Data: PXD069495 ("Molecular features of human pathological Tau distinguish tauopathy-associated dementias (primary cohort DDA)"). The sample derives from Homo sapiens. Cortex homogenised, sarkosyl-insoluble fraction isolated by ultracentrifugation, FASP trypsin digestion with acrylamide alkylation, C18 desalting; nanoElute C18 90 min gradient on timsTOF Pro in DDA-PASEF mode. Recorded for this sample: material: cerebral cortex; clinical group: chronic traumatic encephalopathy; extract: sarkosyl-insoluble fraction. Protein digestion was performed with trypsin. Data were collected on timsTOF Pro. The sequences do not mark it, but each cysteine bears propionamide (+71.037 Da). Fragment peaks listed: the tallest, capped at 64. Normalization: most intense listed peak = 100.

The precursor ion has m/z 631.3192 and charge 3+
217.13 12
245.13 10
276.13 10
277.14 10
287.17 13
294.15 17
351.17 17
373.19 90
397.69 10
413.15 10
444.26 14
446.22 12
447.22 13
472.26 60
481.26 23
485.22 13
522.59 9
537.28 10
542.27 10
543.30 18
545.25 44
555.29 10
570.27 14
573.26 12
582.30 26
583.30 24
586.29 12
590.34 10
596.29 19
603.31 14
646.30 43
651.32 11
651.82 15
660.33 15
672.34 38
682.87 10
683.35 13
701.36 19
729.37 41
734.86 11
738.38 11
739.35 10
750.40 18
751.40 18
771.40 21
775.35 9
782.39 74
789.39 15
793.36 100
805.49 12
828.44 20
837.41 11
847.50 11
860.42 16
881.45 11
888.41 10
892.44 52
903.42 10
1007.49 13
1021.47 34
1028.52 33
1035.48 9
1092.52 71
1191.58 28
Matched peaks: y(3) (351.17), y(5) (545.25), y(6) (646.30), y(7) (793.36), y(8) (892.44), y(9) (1021.47), y(10) (1092.52), y(11) (1191.58), y(11)(2+) (596.29), y(12)(2+) (660.33), y(14)(2+) (782.39), b(6) (701.36), b(14)(2+) (771.40), y(3)-CH4SO (287.17), y(6)-CH4SO (582.30), y(7)-CH4SO (729.37), y(7)-H2O (775.35), y(8)-CH4SO (828.44), y(10)-CH4SO (1028.52), y(12)-H2O(2+) (651.32), y(12)-NH3(2+) (651.82), y(15)-H2O(2+) (837.41), b(5)-H2O (555.29), b(6)-H2O (683.35), internal PF-CO (217.13), internal PF (245.13), internal AEVF (447.22), internal PFQV (472.26), internal PFQVA (543.30), internal PFQVAE (672.34)
Leading candidate: LSQPFQVAEVFTGHM(ox)GK (firm, 99%)
Modified residues: oxidation on M15 | Formula: C85H130N22O25S | Theoretical neutral mass: 1890.9298 Da | Bond coverage: 10 of 16 | Source protein: ATP synthase F(1) complex subunit beta, mitochondrial (ATP5F1B, P06576) | Precursor neutral mass: 1890.936 Da